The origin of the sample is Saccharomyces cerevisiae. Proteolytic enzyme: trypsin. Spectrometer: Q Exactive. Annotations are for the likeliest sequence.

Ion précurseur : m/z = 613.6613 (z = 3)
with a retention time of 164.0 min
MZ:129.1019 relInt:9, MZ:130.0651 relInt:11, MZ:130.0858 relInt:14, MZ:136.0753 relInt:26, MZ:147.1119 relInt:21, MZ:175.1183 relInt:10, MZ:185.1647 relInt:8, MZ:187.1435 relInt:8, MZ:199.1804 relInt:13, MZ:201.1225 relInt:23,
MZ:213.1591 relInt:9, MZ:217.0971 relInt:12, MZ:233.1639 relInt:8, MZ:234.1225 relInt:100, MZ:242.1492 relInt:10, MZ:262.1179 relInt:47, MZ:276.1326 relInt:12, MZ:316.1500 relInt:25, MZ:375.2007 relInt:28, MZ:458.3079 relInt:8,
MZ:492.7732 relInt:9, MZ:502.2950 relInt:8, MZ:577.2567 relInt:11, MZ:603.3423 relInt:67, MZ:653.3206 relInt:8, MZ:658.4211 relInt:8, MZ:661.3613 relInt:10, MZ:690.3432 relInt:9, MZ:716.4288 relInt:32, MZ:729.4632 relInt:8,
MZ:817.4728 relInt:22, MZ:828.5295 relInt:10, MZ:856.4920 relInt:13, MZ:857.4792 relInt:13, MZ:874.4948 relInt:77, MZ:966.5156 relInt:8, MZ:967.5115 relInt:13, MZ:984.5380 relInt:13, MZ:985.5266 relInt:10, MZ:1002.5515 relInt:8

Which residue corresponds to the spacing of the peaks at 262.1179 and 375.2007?
The distance between the peaks is 113.0828, which fits the residue mass of leucine or isoleucine (L/I), 113.0841.

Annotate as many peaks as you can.
129.1019 [y1-H2O] | 130.0858 [y1-NH3] | 147.1119 [y1] | 201.1225 [int IS] | 234.1225 [a2] | 242.1492 [int QI] | 262.1179 [b2] | 276.1326 [int FQ] | 316.1500 [int ISD] | 375.2007 [b3] | 492.7732 [y9-H2O^2+] | 502.2950 [y4] | 577.2567 [b5] | 603.3423 [y5] | 690.3432 [b6] | 716.4288 [y6] | 817.4728 [y7] | 856.4920 [y8-H2O] | 874.4948 [y8] | 984.5380 [y9-H2O] | 985.5266 [y9-NH3] | 1002.5515 [y9]

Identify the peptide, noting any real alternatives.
{"NFISDLFQGTLTNQIK": "99%"}

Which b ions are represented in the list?
b2, b3, b5 and b6.

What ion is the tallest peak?
The peak at m/z 234.1225 belongs to a2, i.e. the first 2 residues (NF), charge 1+, minus CO.

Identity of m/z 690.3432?
m/z 690.3432 = b6; the first 6 residues (NFISDL), charge 1+.

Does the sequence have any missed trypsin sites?
The peptide contains none.